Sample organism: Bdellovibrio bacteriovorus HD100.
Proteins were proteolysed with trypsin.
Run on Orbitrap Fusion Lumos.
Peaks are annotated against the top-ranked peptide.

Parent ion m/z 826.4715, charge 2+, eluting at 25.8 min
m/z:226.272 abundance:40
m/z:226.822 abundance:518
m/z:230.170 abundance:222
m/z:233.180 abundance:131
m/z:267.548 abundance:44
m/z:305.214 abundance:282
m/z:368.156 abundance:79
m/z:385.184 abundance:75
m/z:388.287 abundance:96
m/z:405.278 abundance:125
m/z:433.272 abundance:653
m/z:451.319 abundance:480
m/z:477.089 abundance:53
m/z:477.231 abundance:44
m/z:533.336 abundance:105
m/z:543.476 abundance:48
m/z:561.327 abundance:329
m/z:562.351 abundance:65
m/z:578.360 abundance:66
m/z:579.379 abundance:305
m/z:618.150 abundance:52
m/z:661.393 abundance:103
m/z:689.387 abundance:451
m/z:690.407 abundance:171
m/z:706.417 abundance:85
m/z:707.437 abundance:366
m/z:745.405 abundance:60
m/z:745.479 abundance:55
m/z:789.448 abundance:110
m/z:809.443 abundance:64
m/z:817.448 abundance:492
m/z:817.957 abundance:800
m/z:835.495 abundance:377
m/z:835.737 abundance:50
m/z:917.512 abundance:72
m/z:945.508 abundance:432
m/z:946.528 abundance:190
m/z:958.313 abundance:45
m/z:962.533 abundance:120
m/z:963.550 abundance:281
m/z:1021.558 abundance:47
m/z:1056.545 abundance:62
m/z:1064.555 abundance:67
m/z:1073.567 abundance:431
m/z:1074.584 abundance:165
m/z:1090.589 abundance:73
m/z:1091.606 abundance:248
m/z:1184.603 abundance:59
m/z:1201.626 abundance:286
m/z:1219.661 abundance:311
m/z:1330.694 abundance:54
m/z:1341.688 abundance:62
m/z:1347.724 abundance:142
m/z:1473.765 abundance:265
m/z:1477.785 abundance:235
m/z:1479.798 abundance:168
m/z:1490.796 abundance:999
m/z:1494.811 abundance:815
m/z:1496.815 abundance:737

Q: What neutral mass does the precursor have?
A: From (m/z − 1.00728) × 2 we get 1650.928 Da.

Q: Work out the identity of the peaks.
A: 451.32 y1 +K[TMTpro], 579.38 y2 +Q, 707.44 y3 +Q, 835.50 y4 +Q, 963.55 y5 +Q, 1091.61 y6 +Q, 1219.66 y7 +Q, 433.27 b1 +[TMTpro]-Q, 561.33 b2 +Q, 689.39 b3 +Q, 817.45 b4 +Q, 945.51 b5 +Q, 1073.57 b6 +Q, 1201.63 b7 +Q, 562.35 y2-NH3, 690.41 y3-NH3, 946.53 y5-NH3, 1074.58 y6-NH3, 1056.55 b6-NH3, 1184.60 b7-NH3, 405.28 a1, 533.34 a2, 661.39 a3, 789.45 a4, 917.51 a5, 817.96 p-NH3++, 385.18 int. QQQ, 305.21 cleaved tag

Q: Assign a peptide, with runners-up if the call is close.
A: [TMTpro]-QQQQQQQK[TMTpro]
Estimated confidence: near certain

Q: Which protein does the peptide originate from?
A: 2Fe-2S ferredoxin-type domain-containing protein (Bd1190, Q6MNQ1), residues 167 to 174.

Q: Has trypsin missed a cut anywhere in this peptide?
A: No missed cleavages.